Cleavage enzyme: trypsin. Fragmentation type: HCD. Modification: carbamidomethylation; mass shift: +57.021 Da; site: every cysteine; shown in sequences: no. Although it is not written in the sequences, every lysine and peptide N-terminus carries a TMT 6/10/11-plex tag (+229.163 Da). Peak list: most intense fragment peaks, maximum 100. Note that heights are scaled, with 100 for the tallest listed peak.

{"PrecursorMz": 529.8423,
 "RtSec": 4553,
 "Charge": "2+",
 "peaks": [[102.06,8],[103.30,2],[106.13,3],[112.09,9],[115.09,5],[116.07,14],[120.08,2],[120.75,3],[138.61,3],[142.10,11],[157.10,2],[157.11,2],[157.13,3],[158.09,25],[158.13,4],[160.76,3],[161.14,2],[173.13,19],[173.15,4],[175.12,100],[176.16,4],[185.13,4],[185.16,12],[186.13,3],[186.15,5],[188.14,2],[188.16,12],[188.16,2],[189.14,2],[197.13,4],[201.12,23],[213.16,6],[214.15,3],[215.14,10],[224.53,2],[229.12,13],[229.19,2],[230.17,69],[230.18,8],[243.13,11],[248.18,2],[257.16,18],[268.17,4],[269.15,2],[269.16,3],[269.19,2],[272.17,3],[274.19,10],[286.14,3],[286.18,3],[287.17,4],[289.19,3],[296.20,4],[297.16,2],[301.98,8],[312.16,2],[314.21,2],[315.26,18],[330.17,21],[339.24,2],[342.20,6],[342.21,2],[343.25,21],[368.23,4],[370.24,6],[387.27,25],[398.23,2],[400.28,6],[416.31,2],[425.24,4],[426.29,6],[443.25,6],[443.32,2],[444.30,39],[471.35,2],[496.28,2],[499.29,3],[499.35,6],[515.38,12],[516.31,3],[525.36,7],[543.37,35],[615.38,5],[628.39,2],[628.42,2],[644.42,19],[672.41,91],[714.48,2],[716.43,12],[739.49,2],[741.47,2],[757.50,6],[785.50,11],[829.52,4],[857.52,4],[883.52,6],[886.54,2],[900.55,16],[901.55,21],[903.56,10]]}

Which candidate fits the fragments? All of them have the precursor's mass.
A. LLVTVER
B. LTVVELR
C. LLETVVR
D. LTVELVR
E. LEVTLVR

D
Match counts for b and y ions: 3 for A, 7 for B, 5 for C, 11 for D and 7 for E.

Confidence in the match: secure, 99%
Fragment matches:
102.06,imm(E)
112.09,imm(R-NH3)
157.11,y1-H2O
158.09,y1-NH3
173.13,internal TV-CO
175.12,y1
185.16,internal LV-CO
201.12,internal TV
213.16,internal LV
215.14,internal EL-CO
229.12,internal VE
230.17,intact tag
243.13,internal EL
257.16,y2-NH3
274.19,y2
312.16,internal TVE-H2O
315.26,a1
330.17,internal TVE
342.20,internal VEL
343.25,b1
370.24,y3-NH3
387.27,y3
416.31,a2
426.29,b2-H2O
443.25,internal TVEL
444.30,b2
499.29,y4-NH3
515.38,a3
516.31,y4
525.36,b3-H2O
543.37,b3
615.38,y5
644.42,a4
672.41,b4
716.43,y6
757.50,a5
785.50,b5